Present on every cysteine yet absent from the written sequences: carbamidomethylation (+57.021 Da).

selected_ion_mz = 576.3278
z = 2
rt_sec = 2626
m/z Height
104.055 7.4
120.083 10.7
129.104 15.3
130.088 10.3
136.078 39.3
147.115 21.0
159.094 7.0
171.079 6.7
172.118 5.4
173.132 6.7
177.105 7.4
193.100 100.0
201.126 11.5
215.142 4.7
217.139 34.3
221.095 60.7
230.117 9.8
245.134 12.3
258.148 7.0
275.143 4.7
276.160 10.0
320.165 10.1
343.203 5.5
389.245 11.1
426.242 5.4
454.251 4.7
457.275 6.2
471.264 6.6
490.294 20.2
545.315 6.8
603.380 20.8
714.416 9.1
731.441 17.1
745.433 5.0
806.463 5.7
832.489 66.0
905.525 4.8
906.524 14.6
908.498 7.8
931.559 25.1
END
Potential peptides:
- GYVTQLTLEK: 99%
Chemical formula: C52H86N12O17
Theoretical neutral mass: 1150.6234 Da
Error: +15.3 ppm
Bonds covered: 8 of 9
Order not shown by the fragments: G1-Y2
Peak assignments: 129.104 = y1-H2O, 130.088 = y1-NH3, 136.078 = Imm-Y, 147.115 = y1, 173.132 = int VT-CO, 193.100 = a2, 201.126 = int VT, 215.142 = int LT, 221.095 = b2, 230.117 = int TQ, 258.148 = y2-H2O, 276.160 = y2, 320.165 = b3, 343.203 = int TQL, 389.245 = y3, 457.275 = y8-H2O++, 490.294 = y4, 603.380 = y5, 714.416 = y6-NH3, 731.441 = y6, 832.489 = y7, 931.559 = y8

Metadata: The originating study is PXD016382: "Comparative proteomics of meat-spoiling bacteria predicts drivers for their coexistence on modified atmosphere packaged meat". The sample: material: bacterial cells; medium: meat simulation medium; time: exponential growth phase. Proteolytic enzyme: trypsin. The mass spectrometer used was Q Exactive HF-X, with HCD as the fragmentation method.